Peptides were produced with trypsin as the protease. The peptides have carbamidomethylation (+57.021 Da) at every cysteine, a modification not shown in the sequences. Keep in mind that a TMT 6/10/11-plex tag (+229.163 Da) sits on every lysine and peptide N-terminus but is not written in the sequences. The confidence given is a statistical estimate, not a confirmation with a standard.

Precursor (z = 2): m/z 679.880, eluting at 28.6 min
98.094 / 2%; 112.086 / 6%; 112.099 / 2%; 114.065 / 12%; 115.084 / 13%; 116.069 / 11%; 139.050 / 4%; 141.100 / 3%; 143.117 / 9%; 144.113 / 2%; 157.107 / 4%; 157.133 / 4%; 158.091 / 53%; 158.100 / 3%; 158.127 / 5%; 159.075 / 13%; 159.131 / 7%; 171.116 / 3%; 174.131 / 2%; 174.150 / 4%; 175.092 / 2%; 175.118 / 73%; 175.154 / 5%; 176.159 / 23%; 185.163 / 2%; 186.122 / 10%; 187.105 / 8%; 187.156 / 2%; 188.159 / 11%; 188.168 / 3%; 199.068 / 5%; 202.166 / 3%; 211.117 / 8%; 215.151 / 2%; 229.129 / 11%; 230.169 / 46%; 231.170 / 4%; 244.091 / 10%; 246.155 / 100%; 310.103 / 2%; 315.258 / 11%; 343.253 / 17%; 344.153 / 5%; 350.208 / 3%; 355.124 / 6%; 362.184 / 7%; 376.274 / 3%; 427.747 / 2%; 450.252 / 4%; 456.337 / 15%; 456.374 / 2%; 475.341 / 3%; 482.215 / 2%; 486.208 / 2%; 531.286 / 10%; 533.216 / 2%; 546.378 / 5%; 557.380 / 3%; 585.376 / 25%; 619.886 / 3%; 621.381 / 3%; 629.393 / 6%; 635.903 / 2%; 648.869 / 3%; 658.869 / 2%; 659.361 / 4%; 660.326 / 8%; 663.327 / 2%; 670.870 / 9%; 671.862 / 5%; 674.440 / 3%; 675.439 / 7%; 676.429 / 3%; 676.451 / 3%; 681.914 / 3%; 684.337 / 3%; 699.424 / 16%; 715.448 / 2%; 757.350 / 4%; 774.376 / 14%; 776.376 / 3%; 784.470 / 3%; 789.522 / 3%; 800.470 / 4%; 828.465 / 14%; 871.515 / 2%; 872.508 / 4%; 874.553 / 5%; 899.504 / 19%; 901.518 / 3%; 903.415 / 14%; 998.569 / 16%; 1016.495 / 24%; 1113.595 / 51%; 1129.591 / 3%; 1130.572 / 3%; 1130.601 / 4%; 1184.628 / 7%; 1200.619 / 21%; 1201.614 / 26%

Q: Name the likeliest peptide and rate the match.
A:
- LLENEAVDAR: very strong

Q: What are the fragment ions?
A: y_1 = 175.118, y_2 = 246.155, y_5 = 531.286, y_6 = 660.326, y_7 = 774.376, y_8 = 903.415, y_9 = 1016.495, b_1 = 343.253, b_2 = 456.337, b_3 = 585.376, b_4 = 699.424, b_5 = 828.465, b_6 = 899.504, b_7 = 998.569, b_8 = 1113.595, b_9 = 1184.628, y_1-H2O = 157.107, y_1-NH3 = 158.091, y_2-NH3 = 229.129, y_3-NH3 = 344.153, y_7-NH3 = 757.350, a_1 = 315.258, a_3 = 557.380, a_5 = 800.470, p-H2O++ = 670.870, internal-EN = 244.091, imm. R-NH3 = 112.086, cleaved tag = 230.169, cleaved tag isotope = 231.170

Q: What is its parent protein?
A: Carotene biosynthesis-related protein (Q2KNZ3, Haematococcus lacustris), residues 139 to 148 (other genes whose proteins hold it: 1).

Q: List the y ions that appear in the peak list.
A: y1, y2, y5, y6, y7, y8 and y9.

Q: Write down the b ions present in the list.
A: b1, b2, b3, b4, b5, b6, b7, b8 and b9.